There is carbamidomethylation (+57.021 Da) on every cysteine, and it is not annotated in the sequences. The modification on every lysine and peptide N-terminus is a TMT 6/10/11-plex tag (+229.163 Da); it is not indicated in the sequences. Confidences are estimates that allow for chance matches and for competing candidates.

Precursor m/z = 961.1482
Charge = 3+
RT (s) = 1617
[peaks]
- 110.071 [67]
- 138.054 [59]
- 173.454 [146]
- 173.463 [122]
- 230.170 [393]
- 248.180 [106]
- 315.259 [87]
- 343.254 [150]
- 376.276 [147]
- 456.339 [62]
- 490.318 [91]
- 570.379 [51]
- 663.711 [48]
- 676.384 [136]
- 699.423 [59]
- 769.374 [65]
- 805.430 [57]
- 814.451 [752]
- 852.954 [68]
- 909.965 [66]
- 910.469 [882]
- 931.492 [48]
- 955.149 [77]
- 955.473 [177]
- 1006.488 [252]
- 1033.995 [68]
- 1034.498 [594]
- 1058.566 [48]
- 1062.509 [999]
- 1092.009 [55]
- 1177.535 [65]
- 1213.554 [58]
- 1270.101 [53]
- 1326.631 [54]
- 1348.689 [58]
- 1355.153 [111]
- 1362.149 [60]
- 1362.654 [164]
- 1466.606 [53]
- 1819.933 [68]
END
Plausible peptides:
* LLNEN[Deamidated]PFKCEDPCEGENK | 0.99
PTMs: deamidation on N5 | Elemental formula: C115[13C]12H200N27[15N]3O41S2 | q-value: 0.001 | From protein: A-kinase anchor protein 4 (AKAP4, Q5JQC9) | Residues: 637-654 | Precursor neutral mass: 2880.423 Da | Residues the ladder does not order: P6-F7, C9-E10, P12-C13, G15-E16
Interpreted peaks: whole tag = 230.170; a1 = 315.259; b1 = 343.254; y1 = 376.276; b2 = 456.339; y2 = 490.318; b3 = 570.379; y4 = 676.384; b4 = 699.423; y5 = 805.430; b5 = 814.451; b10 2+ = 852.954; b11 2+ = 910.469; prec-H2O 3+ = 955.149; prec-NH3 3+ = 955.473; internal-PFKCED = 1006.488; y13 2+ = 1034.498; b7 = 1058.566; y7 = 1062.509; y14 2+ = 1092.009; y8 = 1177.535; y16 2+ = 1213.554; y17 2+ = 1270.101; y10 = 1466.606; b11 = 1819.933

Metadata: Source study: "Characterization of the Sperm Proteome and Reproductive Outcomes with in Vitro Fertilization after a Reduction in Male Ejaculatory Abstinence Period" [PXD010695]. The sample analysed here came from Homo sapiens. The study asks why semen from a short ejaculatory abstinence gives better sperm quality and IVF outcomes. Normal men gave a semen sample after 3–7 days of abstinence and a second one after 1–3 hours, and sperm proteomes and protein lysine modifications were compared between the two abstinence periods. Recorded for this sample: material: sperm from semen; clinical group: normal. Peptides were generated by digestion with trypsin. Spectra from Orbitrap Fusion, fragmentation method HCD.